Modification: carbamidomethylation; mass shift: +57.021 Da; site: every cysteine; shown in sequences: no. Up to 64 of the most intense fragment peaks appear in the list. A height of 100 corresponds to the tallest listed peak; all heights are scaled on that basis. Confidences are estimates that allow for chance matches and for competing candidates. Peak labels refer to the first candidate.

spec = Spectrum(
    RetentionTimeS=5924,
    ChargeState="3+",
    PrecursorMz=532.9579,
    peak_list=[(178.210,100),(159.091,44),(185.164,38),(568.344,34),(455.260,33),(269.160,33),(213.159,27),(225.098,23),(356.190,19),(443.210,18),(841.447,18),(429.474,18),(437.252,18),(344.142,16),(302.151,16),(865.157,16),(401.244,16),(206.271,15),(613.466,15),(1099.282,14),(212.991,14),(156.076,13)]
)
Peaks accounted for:
159.091 imm(W)
185.164 a2
213.159 b2
225.098 internal SH
269.160 y2
344.142 internal LDD
356.190 y3
437.252 y4-H2O
443.210 internal VLDD
455.260 y4
568.344 y5
841.447 y7
Candidate: LVLDDVTSWIVSHL [highly likely, 90%]
Share of listed intensity explained: 58% | Backbone bonds with an ion: 6 of 13 | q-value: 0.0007 | Species: Mycolicibacterium smegmatis | Observed mass: 1595.852 Da | Stretches of unproven order: L1-V2, L3-T7, S8-W9, H13-L14

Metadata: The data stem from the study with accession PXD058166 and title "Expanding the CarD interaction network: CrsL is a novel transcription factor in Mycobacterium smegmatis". Sample species: Mycolicibacterium smegmatis. Recorded for this sample: material: cells; genotype: ApeB-FLAG; treatment: anhydrotetracycline induction; dose: 10 ng/mL anhydrotetracycline; time: stationary phase (24 h); medium: Middlebrook 7H9 with 0.2% glycerol and 0.05% Tween 80; extract: anti-FLAG immunoprecipitation eluate. The peptides result from digestion with trypsin. The fragmentation method was HCD, and the measurements were made on Orbitrap Fusion Lumos.